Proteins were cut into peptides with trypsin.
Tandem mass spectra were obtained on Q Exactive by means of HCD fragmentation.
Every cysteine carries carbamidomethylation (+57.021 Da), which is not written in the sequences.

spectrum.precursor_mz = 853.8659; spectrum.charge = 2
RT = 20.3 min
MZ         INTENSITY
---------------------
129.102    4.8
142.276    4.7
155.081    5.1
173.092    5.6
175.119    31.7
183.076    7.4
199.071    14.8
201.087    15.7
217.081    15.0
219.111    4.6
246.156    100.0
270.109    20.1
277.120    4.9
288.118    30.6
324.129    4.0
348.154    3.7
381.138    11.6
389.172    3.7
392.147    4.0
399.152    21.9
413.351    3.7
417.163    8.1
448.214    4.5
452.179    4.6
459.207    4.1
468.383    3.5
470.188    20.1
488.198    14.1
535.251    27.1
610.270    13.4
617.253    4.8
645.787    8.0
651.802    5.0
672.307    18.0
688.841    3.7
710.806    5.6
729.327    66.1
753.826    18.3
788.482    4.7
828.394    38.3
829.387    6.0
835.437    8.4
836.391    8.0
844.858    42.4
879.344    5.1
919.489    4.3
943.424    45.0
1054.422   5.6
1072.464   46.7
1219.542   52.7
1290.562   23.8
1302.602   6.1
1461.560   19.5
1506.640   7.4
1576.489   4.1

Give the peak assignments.
m/z 175.12: y1 +R
m/z 246.16: y2 +A
m/z 448.21: y4 +SD
m/z 535.25: y5 +S
m/z 672.31: y6 +H
m/z 729.33: y7 +G
m/z 828.39: y8 +V
m/z 943.42: y9 +D
m/z 1072.46: y10 +E
m/z 1219.54: y11 +F
m/z 610.27: y11^2
m/z 1290.56: y12 +A
m/z 645.79: y12^2
m/z 1506.64: y14 +SE
m/z 753.83: y14^2
m/z 201.09: b2 +EA
m/z 288.12: b3 +S
m/z 417.16: b4 +E
m/z 488.20: b5 +A
m/z 879.34: b8 +FED
m/z 1461.56: b14
m/z 183.08: b2-H2O
m/z 270.11: b3-H2O
m/z 399.15: b4-H2O
m/z 470.19: b5-H2O
m/z 617.25: b6-H2O
m/z 173.09: a2
m/z 844.86: precursor-H2O^2
m/z 199.07: int. SE-H2O
m/z 217.08: int. SE
m/z 219.11: int. AF
m/z 277.12: int. FE
m/z 348.15: int. EAF
m/z 392.15: int. FED

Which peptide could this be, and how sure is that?
* EASEAFEDVGHSSDAR (99%)

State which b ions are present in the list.
b2, b3, b4, b5, b8 and b14.

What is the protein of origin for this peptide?
Cytochrome b5 (PSYICH_LOCUS10406, A0A9P0D181), residues 51 to 66.

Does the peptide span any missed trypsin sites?
No site was missed.